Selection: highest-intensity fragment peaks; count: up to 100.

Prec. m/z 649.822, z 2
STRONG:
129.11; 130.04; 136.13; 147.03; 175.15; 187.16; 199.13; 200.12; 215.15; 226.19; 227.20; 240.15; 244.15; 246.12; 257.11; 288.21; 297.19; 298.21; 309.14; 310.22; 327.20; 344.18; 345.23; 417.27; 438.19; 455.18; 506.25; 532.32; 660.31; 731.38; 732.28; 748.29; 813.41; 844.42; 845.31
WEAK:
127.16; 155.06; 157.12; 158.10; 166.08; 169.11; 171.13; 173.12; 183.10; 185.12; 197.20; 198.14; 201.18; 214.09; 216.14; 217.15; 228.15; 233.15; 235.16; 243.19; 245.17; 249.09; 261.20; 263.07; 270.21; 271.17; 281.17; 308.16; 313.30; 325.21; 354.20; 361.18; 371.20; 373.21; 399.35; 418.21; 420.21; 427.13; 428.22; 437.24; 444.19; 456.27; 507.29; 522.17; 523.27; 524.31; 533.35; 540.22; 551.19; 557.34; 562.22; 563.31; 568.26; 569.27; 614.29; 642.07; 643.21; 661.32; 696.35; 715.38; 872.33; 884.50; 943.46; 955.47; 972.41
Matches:
- (-17.03)-QSQQIAQDELR: 0.99
Formula: C53H87N17O21
Intensity explained: 47%
Backbone bonds with an ion: 9 of 10
Source protein: Vacuolar protein sorting-associated protein 11 homolog (Vps11, Q91W86)
Protein positions: 782-792
Species: Mus musculus
Measured neutral mass: 1297.629 Da
Annotated peaks: 175.15 (y1), 288.21 (y2), 417.27 (y3), 532.32 (y4), 660.31 (y5), 731.38 (y6), 844.42 (y7), 199.13 (b2), 327.20 (b3), 455.18 (b4), 568.26 (b5), 157.12 (y1-H2O), 158.10 (y1-NH3), 270.21 (y2-H2O), 271.17 (y2-NH3), 399.35 (y3-H2O), 955.47 (y8-NH3), 309.14 (b3-H2O), 437.24 (b4-H2O), 438.19 (b4-NH3), 171.13 (a2), 427.13 (a4), 418.21 (y3 13C), 456.27 (b4 13C), 533.35 (y4 13C), 661.32 (y5 13C), 732.28 (y6 13C), 845.31 (y7 13C)

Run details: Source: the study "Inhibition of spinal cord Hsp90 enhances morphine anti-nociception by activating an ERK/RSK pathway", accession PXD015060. Organism: Mus musculus. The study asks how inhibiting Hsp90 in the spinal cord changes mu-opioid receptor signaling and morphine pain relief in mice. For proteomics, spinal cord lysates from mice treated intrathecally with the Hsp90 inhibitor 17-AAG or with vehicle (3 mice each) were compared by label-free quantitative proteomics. Sample details: material: spinal cord lysate; extract: SDS-PAGE gel slice, in-gel trypsin digest. These spectra were measured on Orbitrap Fusion Lumos. Fragments were measured at unit resolution, so match them within 0.5 m/z.